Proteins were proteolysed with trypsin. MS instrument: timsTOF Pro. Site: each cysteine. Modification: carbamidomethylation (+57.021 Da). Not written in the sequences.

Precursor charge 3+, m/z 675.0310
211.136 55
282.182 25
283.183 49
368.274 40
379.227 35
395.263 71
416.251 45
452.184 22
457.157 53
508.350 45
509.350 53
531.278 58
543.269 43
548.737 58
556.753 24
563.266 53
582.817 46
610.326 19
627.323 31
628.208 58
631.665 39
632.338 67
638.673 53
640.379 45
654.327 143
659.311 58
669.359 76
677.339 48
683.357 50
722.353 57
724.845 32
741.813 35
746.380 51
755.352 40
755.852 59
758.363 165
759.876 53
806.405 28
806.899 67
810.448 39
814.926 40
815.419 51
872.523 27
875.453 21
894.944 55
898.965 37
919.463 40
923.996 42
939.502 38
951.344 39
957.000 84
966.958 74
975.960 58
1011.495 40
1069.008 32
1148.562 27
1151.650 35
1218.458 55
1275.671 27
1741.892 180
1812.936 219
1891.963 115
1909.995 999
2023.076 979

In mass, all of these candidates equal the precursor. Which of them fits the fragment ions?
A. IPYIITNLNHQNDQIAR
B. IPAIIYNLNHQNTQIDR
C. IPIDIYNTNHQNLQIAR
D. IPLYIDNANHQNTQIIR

Answer B: IPAIIYNLNHQNTQIDR.

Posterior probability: 99%
What each peak is: 632.338: y5, 746.380: y6, 1011.495: y8, 563.266: y9++, 758.363: y12++, 1741.892: y14, 1812.936: y15, 1909.995: y16, 282.182: b3, 395.263: b4, 508.350: b5, 806.405: y13-NH3++, 1891.963: y16-H2O, 669.359: p-NH3+++, 2023.076: p